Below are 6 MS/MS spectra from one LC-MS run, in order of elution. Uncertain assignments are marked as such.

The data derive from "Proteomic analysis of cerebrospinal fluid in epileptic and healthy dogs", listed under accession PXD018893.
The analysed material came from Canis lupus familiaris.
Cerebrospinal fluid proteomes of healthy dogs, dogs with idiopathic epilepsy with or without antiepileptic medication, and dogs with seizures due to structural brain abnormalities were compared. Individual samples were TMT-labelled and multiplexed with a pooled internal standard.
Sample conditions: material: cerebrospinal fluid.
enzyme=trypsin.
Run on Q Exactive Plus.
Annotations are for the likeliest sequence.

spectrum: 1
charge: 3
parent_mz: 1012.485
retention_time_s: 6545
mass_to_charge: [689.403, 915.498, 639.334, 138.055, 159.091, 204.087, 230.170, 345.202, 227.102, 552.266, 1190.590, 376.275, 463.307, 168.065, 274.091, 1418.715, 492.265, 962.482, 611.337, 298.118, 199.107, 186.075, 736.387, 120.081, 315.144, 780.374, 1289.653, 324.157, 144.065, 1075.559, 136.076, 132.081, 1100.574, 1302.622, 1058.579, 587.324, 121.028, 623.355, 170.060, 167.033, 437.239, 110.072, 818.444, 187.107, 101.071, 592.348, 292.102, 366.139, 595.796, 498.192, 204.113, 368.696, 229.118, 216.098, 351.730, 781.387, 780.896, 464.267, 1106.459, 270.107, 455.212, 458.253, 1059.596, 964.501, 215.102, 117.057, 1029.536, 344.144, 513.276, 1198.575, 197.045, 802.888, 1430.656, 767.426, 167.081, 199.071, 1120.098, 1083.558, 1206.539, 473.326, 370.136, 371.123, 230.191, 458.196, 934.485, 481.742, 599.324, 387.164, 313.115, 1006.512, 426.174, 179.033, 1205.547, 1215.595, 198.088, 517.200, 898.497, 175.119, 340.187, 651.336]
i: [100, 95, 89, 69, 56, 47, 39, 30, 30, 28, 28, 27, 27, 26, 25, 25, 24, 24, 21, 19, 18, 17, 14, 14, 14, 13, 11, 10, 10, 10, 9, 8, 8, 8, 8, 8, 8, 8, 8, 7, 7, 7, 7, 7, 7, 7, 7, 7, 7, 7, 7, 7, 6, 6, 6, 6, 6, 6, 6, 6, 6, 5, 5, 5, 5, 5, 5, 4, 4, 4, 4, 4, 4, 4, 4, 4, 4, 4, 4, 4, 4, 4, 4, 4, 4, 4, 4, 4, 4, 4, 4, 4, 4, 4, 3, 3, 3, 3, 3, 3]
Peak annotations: 376.275 is y1 | 463.307 is y2 | 592.348 is y3 | 689.403 is y4 | 818.444 is y5 | 915.498 is y6 | 458.253 is y6(2+) | 1100.574 is y8 | 1215.595 is y9 | 1302.622 is y10 | 1198.575 is y19(2+) | 345.202 is b1 | 492.265 is b2 | 639.334 is b3 | 736.387 is b4 | 962.482 is b6 | 1075.559 is b7 | 1190.590 is b8 | 1289.653 is b9 | 1418.715 is b10 | 513.276 is y7-H2O(2+) | 1083.558 is y8-NH3 | 464.267 is a2 | 611.337 is a3 | 934.485 is a6 | 187.107 is DV-CO internal | 198.088 is QS-H2O internal | 199.107 is PE-CO internal | 215.102 is DV internal | 216.098 is QS internal | 227.102 is PE internal | 229.118 is ID internal | 315.144 is WQ internal | 324.157 is PPE internal | 340.187 is PEI internal | 344.144 is DVE internal | 437.239 is PPEI internal | 455.212 is PEID internal | 517.200 is WQSN(deam) internal | 552.266 is PPEID internal | 651.336 is PPEIDV internal | 101.071 is immonium Q | 120.081 is immonium F | 159.091 is immonium W | 230.170 is tag ion
Putative peptide: (tmt)-DFFPPEIDVEWQSN(deam)GQPEPESK(tmt) picked at isotope +1 (tentative, 45%); alternatively (tmt)-DFFPPEIDVEWQ(deam)SN(deam)GQPEPESK(tmt) (tentative, 40%)

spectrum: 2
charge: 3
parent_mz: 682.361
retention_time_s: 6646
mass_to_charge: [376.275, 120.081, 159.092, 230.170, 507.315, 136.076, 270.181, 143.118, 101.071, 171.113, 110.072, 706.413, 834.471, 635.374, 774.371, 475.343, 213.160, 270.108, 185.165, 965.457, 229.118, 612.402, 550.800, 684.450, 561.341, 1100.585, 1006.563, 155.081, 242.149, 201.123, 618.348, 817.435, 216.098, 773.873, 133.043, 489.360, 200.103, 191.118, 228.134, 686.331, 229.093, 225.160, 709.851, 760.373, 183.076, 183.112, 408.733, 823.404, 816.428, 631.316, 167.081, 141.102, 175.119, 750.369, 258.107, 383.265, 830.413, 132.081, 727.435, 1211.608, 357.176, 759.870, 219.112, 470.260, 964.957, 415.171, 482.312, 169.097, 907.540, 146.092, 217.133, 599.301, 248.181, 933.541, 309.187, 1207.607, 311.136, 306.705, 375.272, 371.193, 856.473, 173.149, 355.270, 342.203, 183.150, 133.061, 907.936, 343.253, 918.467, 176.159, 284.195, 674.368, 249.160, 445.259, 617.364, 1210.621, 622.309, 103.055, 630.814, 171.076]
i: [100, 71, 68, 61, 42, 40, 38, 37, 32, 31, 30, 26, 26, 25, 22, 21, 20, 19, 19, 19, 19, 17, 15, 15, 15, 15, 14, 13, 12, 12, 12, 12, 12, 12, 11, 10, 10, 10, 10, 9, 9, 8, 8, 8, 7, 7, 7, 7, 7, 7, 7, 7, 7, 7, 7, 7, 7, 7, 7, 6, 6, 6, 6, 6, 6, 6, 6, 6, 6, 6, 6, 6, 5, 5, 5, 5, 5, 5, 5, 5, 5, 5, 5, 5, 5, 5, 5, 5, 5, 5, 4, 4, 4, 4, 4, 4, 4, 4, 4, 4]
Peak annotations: 376.275 is y1 | 507.315 is y2 | 635.374 is y3 | 706.413 is y4 | 834.471 is y5 | 933.541 is y6 | 229.118 is b2 | 342.203 is b3 | 470.260 is b4 | 599.301 is b5 | 1211.608 is b10 | 617.364 is y3-H2O | 618.348 is y3-NH3 | 817.435 is y5-NH3 | 201.123 is a2 | 357.176 is DLQ internal | 371.193 is LQE internal | 415.171 is NNW internal | 101.071 is immonium Q | 159.092 is immonium W | 230.170 is tag ion
Putative peptide: LDLQEVNNWVQAQMK(tmt) (firm, 99%)
Chemical formula: C87[13C]4H146N23[15N]O27S
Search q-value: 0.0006
From protein: Serpin family F member 1 (SERPINF1, A0A8C0PWC9)

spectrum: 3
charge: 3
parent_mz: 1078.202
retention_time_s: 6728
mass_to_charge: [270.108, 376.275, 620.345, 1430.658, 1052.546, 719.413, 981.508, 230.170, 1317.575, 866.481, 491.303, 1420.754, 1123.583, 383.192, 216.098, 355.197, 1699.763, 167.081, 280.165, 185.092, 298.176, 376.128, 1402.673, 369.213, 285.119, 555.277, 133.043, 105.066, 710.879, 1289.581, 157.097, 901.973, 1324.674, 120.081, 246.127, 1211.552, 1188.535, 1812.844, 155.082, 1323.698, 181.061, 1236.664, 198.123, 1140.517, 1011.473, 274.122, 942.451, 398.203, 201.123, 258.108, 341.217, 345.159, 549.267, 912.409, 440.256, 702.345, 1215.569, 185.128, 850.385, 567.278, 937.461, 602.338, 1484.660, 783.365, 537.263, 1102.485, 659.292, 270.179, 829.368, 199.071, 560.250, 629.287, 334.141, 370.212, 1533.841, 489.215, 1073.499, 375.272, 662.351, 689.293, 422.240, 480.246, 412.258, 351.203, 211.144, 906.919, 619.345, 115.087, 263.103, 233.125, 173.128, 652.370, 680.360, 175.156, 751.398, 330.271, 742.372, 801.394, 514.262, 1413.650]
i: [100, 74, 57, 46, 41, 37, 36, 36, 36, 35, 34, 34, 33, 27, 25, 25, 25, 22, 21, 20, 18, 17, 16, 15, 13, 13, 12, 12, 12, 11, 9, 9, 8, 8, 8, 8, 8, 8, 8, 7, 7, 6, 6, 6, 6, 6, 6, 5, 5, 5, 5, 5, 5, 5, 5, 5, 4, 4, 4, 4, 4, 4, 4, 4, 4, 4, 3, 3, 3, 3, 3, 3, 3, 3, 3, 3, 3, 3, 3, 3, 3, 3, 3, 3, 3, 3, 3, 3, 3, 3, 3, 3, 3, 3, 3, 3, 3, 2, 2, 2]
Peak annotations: 376.275 is y1 | 491.303 is y2 | 620.345 is y3 | 719.413 is y4 | 866.481 is y5 | 981.508 is y6 | 1052.546 is y7 | 1123.583 is y8 | 1236.664 is y9 | 1323.698 is y10 | 662.351 is y10(2+) | 1420.754 is y11 | 710.879 is y11(2+) | 1533.841 is y12 | 901.973 is y15(2+) | 216.098 is b2 | 376.128 is b3 | 489.215 is b4 | 560.250 is b5 | 689.293 is b6 | 1073.499 is b9 | 1188.535 is b10 | 1317.575 is b11 | 659.292 is b11(2+) | 1430.658 is b12 | 1699.763 is b15 | 850.385 is b15(2+) | 1812.844 is b16 | 906.919 is b16(2+) | 602.338 is y3-H2O | 351.203 is y4-H2O(2+) | 199.071 is b2-NH3 | 1289.581 is a11 | 155.082 is PG internal | 157.097 is PS-CO internal | 167.081 is PS-H2O internal | 173.128 is SL-CO internal | 185.092 is PS internal | 185.128 is LA internal | 201.123 is SL internal | 211.144 is LP internal | 246.127 is C(cam)L-CO internal | 258.108 is AAD internal | 263.103 is DF internal | 270.108 is PGD internal | 274.122 is C(cam)L internal | 280.165 is LPS-H2O internal | 298.176 is LPS internal | 334.141 is ADF internal | 345.159 is C(cam)LA internal | 369.213 is PSLA internal | 383.192 is LPGD internal | 480.246 is PGDLP internal | 514.262 is EVER internal | 555.277 is PSLAAD internal | 567.278 is PGDLPS internal | 120.081 is immonium F | 133.043 is immonium C(cam) | 230.170 is tag ion
Putative peptide: SQC(cam)LAEVERDELPGDLPSLAADFVEDK(tmt) (firm, 99%)
Chemical formula: C136[13C]4H223N34[15N]O50S
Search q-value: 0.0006
From protein: Albumin (ALB, P49822)

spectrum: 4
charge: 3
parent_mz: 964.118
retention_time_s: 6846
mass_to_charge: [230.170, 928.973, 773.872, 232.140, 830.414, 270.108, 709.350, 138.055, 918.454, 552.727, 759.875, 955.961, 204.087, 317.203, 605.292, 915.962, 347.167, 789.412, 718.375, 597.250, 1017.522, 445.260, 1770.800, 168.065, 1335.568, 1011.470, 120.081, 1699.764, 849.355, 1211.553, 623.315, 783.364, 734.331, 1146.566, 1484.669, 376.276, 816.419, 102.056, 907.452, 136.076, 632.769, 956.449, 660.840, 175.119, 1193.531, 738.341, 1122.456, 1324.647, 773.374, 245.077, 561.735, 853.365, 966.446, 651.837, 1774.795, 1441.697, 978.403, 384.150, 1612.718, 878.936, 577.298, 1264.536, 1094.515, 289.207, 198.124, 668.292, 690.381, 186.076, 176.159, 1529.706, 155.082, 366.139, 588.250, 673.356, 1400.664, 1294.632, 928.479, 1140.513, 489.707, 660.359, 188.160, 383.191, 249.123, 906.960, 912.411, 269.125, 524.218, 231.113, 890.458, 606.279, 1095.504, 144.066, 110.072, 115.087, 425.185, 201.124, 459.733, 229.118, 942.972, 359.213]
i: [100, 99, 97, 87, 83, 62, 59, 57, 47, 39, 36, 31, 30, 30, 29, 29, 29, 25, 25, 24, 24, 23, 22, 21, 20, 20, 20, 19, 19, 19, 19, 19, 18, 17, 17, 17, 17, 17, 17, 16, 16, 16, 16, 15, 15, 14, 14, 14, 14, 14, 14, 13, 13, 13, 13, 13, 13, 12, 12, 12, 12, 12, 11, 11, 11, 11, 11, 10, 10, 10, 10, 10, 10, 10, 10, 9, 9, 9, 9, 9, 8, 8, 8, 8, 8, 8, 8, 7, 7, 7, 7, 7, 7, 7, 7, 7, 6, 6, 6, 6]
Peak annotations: 175.119 is y1 | 232.140 is y2 | 347.167 is y3 | 623.315 is y5 | 738.341 is y6 | 853.365 is y7 | 966.446 is y8 | 1094.515 is y9 | 1294.632 is y11 | 1441.697 is y12 | 359.213 is b1 | 606.279 is b3 | 734.331 is b4 | 849.355 is b5 | 978.403 is b6 | 1122.456 is b8 | 1264.536 is b10 | 1335.568 is b11 | 102.056 is immonium E | 120.081 is immonium F | 136.076 is immonium Y | 230.170 is tag ion
Putative peptide: (tmt)-EC(cam)SQDESGAAAIFTVQLDDYLN(deam)GR picked at isotope +1 (good, 90%)
Chemical formula: C119[13C]4H190N31[15N]O46S

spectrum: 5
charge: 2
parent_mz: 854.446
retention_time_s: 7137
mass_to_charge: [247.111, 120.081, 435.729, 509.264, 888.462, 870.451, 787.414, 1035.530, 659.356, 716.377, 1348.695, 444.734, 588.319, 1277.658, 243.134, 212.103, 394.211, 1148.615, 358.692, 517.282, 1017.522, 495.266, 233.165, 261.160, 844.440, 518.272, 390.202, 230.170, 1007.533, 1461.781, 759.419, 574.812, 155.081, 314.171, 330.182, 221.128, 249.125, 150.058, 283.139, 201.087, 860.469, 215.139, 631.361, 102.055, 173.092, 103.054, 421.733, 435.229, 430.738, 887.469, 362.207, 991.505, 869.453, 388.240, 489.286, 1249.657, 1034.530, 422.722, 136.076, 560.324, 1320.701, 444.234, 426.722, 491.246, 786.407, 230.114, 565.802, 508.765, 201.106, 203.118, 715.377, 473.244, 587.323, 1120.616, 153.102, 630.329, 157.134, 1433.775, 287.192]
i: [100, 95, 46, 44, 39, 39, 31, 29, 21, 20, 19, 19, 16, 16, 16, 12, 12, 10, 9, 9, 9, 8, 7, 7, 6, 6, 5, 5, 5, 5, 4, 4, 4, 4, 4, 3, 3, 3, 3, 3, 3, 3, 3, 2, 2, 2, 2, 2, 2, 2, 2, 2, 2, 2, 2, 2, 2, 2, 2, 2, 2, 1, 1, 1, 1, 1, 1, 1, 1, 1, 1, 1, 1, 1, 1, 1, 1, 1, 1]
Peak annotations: 150.058 is y1 | 247.111 is y2 | 287.192 is b1 | 388.240 is b2 | 517.282 is b3 | 588.319 is b4 | 659.356 is b5 | 716.377 is b6 | 787.414 is b7 | 888.462 is b8 | 1035.530 is b9 | 1148.615 is b10 | 1277.658 is b11 | 1348.695 is b12 | 1461.781 is b13 | 870.451 is b8-H2O | 1017.522 is b9-H2O | 489.286 is a3 | 560.324 is a4 | 631.361 is a5 | 759.419 is a7 | 860.469 is a8 | 1007.533 is a9 | 1120.616 is a10 | 1249.657 is a11 | 1320.701 is a12 | 1433.775 is a13 | 155.081 is AT-H2O internal | 173.092 is AT internal | 201.087 is EA internal | 212.103 is GAT-H2O internal | 215.139 is LE-CO internal | 221.128 is TF-CO internal | 230.114 is GAT internal | 233.165 is FL-CO internal | 243.134 is LE internal | 249.125 is TF internal | 261.160 is FL internal | 314.171 is LEA internal | 362.207 is TFL internal | 390.202 is FLE internal | 102.055 is immonium E | 120.081 is immonium F | 230.170 is tag ion
Putative peptide: (tmt)-GTEAAGATFLEAIPM (firm, 99%)
Chemical formula: C73[13C]4H123N16[15N]O24S
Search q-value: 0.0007

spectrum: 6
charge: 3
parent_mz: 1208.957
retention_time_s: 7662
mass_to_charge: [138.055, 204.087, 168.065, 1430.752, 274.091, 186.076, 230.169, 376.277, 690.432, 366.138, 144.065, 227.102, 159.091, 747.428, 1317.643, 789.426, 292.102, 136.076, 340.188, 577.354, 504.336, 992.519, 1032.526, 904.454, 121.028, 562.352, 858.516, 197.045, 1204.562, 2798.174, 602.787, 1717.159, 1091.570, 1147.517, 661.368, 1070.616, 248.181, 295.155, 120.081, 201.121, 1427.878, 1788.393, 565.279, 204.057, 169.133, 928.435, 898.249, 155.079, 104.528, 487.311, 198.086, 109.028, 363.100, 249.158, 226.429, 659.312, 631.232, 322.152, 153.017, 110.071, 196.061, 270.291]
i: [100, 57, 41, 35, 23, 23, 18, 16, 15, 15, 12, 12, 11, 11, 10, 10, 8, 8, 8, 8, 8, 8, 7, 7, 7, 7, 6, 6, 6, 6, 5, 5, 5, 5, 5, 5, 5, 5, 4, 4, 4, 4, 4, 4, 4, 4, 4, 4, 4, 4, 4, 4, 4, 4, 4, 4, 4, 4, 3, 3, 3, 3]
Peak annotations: 376.277 is y1 | 562.352 is y2 | 747.428 is y4 | 992.519 is y6 | 1091.570 is y7 | 487.311 is b3 | 661.368 is b5 | 789.426 is b6 | 904.454 is b7 | 1032.526 is b8 | 1204.562 is b10 | 1317.643 is b11 | 1430.752 is b12 | 340.188 is IPE internal | 136.076 is immonium Y | 159.091 is immonium W | 230.169 is tag ion
Putative peptide: (tmt)-GSLSSQN(deam)QDGILSQSWYIPELVNMGQWK(tmt) (good, 90%)
Chemical formula: C156[13C]8H252N38[15N]2O50S
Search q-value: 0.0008
From protein: Complement C3 (C3, A0A8C0NYP3)